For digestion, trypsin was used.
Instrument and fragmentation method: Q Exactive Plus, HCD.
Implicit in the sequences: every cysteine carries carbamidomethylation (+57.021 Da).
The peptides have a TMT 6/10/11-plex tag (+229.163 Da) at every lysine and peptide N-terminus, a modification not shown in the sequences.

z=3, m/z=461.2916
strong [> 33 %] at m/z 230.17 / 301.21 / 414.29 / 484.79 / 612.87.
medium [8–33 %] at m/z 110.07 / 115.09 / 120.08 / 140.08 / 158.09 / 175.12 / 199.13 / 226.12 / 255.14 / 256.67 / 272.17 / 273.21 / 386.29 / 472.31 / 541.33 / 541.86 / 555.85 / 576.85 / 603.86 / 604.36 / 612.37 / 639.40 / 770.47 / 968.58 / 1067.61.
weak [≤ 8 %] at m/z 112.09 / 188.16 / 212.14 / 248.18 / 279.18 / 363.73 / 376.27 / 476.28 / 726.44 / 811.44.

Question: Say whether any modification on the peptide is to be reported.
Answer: No, there is none to report.

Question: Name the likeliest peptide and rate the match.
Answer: ALPQNKPR (99%)

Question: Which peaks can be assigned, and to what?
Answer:
R-NH3 immonium: 112.09
y1-NH3: 158.09
y1: 175.12
int. PQ: 226.12
tag ion: 230.17
y2-NH3: 255.14
y2: 272.17
a1: 273.21
b1: 301.21
y4-NH3^2+: 363.73
a2: 386.29
b2: 414.29
int. NK: 472.31
y6-NH3^2+: 476.28
y6^2+: 484.79
y7^2+: 541.33
b6^2+: 555.85
b4: 639.40
y4-NH3: 726.44
y6: 968.58

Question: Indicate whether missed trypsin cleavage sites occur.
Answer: No, none.

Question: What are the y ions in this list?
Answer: y1, y2, y6 and y7.

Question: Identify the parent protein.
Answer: Elongation factor-like GTPase 1 (Efl1, Q8C0D5), residues 424 to 431.

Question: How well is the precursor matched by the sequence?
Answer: Error -5.6 ppm vs. calculated m/z 461.2942.